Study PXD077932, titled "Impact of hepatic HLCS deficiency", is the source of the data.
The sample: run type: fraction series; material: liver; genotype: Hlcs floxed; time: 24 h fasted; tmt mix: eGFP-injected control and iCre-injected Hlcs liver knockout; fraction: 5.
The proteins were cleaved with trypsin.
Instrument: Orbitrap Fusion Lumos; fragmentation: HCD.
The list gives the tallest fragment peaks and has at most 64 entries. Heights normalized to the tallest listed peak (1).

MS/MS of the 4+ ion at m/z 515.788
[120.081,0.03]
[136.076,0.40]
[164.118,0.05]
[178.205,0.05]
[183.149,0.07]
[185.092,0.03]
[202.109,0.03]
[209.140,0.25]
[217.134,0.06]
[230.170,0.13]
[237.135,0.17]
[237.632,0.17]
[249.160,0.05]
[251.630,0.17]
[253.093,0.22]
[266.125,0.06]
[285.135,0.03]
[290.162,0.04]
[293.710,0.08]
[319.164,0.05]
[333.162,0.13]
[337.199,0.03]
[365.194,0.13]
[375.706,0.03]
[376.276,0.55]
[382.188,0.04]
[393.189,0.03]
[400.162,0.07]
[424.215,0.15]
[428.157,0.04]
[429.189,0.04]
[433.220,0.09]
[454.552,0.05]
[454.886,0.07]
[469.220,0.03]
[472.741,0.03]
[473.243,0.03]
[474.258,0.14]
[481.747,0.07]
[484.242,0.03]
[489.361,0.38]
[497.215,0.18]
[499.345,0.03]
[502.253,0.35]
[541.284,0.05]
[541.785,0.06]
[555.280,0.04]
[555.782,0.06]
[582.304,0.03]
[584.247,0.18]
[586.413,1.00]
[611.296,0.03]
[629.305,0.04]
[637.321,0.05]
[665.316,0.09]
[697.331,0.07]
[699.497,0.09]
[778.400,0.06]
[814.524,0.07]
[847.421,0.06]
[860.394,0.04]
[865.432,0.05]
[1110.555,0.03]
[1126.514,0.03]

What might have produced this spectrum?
{"HVAGHYISPFHDIPLK(+229.16)": "99%"}

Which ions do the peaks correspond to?
376.276 = y(1) | 489.361 = y(2) | 586.413 = y(3) | 293.710 = y(3)++ | 699.497 = y(4) | 814.524 = y(5) | 237.135 = b(2) | 365.194 = b(4) | 502.253 = b(5) | 251.630 = b(5)++ | 665.316 = b(6) | 333.162 = b(6)++ | 778.400 = b(7) | 865.432 = b(8) | 433.220 = b(8)++ | 481.747 = b(9)++ | 555.280 = b(10)++ | 454.552 = b(12)+++ | 290.162 = b(3)-H2O | 484.242 = b(5)-H2O | 847.421 = b(8)-H2O | 424.215 = b(8)-H2O++ | 472.741 = b(9)-H2O++ | 209.140 = a(2) | 337.199 = a(4) | 474.258 = a(5) | 637.321 = a(6) | 185.092 = internal SP | 253.093 = internal HD | 266.125 = internal AGH | 285.135 = internal FH | 382.188 = internal PFH | 400.162 = internal FHD | 429.189 = internal AGHY | 469.220 = internal SPFH | 497.215 = internal PFHD | 120.081 = F immonium | 136.076 = Y immonium | 230.170 = tag ion | 454.886 = b(12)+++ M+1 | 473.243 = b(9)-H2O++ M+1